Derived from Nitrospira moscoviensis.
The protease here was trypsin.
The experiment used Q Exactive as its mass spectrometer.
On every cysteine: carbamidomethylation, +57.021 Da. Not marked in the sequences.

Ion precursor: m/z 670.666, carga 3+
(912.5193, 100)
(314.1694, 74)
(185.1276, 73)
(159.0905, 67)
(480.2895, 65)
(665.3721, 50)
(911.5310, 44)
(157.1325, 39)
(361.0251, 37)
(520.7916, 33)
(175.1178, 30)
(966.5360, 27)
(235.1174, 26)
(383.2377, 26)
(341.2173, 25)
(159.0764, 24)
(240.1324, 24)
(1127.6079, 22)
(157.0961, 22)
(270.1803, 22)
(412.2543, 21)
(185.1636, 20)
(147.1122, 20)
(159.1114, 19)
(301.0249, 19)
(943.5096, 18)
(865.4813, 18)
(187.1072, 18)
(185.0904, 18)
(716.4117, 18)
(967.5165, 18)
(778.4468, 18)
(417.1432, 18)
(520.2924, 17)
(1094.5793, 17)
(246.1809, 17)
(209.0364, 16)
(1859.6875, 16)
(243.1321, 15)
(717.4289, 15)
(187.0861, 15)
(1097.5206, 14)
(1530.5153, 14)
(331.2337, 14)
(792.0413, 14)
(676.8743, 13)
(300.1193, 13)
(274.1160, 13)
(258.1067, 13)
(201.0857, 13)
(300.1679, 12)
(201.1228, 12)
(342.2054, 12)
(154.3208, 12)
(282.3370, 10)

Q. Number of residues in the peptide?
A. Length: 18 residues.

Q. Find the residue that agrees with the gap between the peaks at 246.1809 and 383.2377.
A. The gap comes to 137.0568. The residue that fits is histidine (H), residue mass 137.0589.

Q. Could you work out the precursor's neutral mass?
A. Taking the proton mass 1.00728 off the m/z and then multiplying by 3 gives 2008.976 Da.

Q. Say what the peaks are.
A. 147.1122 = y1, 159.0764 = b2, 159.0905 = W immonium, 240.1324 = b3-H2O, 246.1809 = y2, 383.2377 = y3, 480.2895 = y4, 665.3721 = y6, 778.4468 = y7, 865.4813 = y8, 966.5360 = y9, 1094.5793 = y10

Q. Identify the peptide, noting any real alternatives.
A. ASVDDWLEQTSIANPHVK
Estimated probability: 0.99
Also possible: nothing close

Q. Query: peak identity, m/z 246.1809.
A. The m/z 246.1809 peak is y2, meaning the last 2 residues (VK), charge 1+.

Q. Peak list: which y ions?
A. y1, y2, y3, y4, y6, y7, y8, y9 and y10.

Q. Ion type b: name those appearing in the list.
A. b2.

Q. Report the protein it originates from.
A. Type 2 DNA topoisomerase 6 subunit B (top6B, A0A0K2GCK6), residues 233 to 250.